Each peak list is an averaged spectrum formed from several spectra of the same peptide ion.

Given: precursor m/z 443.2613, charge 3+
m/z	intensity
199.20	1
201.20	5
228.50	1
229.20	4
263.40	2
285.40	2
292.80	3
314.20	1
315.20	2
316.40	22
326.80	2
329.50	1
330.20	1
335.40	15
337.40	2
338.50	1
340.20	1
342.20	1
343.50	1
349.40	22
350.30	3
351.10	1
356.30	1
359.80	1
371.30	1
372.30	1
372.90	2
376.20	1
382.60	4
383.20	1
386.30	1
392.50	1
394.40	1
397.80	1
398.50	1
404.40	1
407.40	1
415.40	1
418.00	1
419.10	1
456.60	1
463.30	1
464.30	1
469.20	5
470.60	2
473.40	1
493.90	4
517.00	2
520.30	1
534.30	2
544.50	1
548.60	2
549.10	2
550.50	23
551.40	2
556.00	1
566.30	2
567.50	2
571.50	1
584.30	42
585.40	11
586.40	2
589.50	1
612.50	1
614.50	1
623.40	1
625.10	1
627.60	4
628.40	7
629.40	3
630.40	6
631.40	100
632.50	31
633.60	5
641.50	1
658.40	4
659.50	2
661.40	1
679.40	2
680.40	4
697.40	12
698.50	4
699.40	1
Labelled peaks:
y(5)	631.40
y(5)^2+	316.40
y(6)^2+ +L	372.90
b(5)	584.30
b(5)^2+	292.80
b(6) +L	697.40
b(6)^2+	349.40
b(5) iso1	585.40
y(5) iso1	632.50
b(6) iso1	698.50
Candidate: QVVKELNDRVK
Confidence: 85%
Alternative assignments: none in contention
Mods: none; Intensity explained: 59%; Source protein: Small ribosomal subunit protein mS43 (SPBC16A3.14, O42919); Location: 68-78; Protein's organism: Schizosaccharomyces pombe

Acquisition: Sample origin: Schizosaccharomyces pombe. The peptide ions were fragmented by CID. Fragment m/z values are accurate only to about 0.5.